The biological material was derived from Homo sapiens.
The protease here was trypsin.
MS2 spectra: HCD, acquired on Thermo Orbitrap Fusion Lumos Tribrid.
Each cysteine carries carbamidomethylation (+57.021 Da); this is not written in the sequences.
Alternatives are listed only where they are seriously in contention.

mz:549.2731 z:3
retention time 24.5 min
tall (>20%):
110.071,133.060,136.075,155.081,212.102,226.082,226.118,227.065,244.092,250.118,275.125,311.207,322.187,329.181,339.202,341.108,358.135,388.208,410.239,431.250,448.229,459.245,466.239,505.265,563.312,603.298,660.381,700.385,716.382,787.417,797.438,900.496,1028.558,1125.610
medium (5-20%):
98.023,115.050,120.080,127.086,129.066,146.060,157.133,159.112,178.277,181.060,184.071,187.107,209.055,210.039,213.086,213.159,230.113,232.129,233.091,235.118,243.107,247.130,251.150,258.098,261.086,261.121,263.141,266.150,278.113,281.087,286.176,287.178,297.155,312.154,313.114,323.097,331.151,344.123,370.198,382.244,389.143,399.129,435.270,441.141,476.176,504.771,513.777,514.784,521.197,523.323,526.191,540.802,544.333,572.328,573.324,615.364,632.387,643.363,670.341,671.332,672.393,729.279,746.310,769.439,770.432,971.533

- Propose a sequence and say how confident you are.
  DQNYPGAIAIHHPNV, 99%

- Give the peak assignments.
  110.071 -> Imm-H, 136.075 -> Imm-Y, 226.082 -> b2-H2O, 226.118 -> int(PGA), 227.065 -> b2-NH3, 232.129 -> y2, 244.092 -> b2, 312.154 -> y3-NH3, 322.187 -> int(AIH), 329.181 -> y3, 339.202 -> int(PGAI), 341.108 -> b3-NH3, 358.135 -> b3, 388.208 -> int(IHH), 410.239 -> int(PGAIA), 435.270 -> int(IAIH), 448.229 -> y4-H2O, 459.245 -> int(AIHH), 466.239 -> y4, 514.784 -> y10^2, 521.197 -> b4, 523.323 -> int(PGAIAI), 563.312 -> y11^2, 603.298 -> y5, 716.382 -> y6, 729.279 -> b7-NH3, 746.310 -> b7, 787.417 -> y7, 900.496 -> y8, 971.533 -> y9, 1028.558 -> y10, 1125.610 -> y11

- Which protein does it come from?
  Protease 1 (P15636, Achromobacter lyticus), residues 343 to 357.